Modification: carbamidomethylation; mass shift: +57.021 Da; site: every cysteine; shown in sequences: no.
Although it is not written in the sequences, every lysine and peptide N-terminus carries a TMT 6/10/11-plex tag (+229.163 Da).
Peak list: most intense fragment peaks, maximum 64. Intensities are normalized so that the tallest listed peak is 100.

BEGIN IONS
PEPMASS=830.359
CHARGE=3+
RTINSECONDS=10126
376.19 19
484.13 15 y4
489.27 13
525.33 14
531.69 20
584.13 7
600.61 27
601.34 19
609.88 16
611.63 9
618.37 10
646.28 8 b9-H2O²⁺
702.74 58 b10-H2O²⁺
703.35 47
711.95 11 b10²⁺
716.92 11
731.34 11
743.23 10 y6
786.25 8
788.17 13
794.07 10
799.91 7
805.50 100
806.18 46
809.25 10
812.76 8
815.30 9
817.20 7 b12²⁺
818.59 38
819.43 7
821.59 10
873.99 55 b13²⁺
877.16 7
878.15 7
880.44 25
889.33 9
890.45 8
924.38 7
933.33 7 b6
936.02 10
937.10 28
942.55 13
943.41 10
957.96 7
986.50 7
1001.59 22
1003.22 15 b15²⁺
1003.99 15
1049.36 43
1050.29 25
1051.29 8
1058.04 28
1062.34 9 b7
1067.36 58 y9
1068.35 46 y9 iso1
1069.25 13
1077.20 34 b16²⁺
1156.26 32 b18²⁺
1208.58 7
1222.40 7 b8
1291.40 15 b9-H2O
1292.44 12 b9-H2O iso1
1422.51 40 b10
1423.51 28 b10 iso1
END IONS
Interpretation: ACEDIDECSLPNICVFGTC - 0.90
Modifications: only the fixed ones | Molecular formula: C99[13C]4H162N25[15N]O37S4 | Backbone bonds with an ion: 9 of 18 | Organism: Homo sapiens | Measured neutral mass: 2488.055 Da

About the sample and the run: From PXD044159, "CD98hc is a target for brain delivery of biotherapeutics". Sample source (organism): Homo sapiens. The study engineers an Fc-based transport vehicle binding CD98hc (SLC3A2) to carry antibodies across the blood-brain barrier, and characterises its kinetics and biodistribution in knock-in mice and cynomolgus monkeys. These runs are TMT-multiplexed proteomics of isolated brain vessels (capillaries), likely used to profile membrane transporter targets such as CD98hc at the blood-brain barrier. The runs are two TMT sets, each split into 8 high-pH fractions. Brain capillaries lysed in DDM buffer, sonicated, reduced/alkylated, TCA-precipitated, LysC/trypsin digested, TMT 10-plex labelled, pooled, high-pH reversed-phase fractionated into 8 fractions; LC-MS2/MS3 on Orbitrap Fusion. Proteolysis: trypsin. Instrument = Orbitrap Fusion; fragmentation = CID. Fragment m/z values are accurate only to about 0.5.